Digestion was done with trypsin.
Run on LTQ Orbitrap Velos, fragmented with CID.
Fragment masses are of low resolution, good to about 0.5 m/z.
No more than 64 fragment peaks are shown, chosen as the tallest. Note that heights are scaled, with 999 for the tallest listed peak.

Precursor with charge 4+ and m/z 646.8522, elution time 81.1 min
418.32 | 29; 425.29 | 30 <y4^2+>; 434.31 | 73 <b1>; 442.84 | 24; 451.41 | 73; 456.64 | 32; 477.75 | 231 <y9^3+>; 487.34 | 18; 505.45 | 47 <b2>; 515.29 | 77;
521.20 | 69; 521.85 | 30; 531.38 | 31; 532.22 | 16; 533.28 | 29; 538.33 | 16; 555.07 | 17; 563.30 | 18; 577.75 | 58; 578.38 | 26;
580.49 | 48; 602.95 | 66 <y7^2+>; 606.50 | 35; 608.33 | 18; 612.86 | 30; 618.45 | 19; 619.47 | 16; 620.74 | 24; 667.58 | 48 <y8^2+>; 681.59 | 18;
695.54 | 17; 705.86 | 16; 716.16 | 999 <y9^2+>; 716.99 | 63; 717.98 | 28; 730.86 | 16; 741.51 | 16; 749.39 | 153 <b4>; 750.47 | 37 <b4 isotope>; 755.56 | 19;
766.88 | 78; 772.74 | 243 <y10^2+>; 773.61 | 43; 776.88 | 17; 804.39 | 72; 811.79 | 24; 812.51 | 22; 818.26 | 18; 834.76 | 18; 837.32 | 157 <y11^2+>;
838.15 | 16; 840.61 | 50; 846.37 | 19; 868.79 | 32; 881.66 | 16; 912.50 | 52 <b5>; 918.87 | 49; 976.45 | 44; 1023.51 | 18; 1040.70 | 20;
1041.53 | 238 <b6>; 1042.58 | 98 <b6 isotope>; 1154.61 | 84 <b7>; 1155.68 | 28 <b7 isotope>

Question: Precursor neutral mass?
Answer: The calculation (m/z − 1.00728) × 4 returns 2583.380 Da.

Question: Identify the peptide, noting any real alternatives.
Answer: [iTRAQ8plex]-EAEDYELPEEILEK[iTRAQ8plex]IR (confidence 0.99)

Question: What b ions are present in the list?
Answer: b1, b2, b4, b5, b6 and b7.

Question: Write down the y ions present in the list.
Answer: y4, y7, y8, y9, y10 and y11.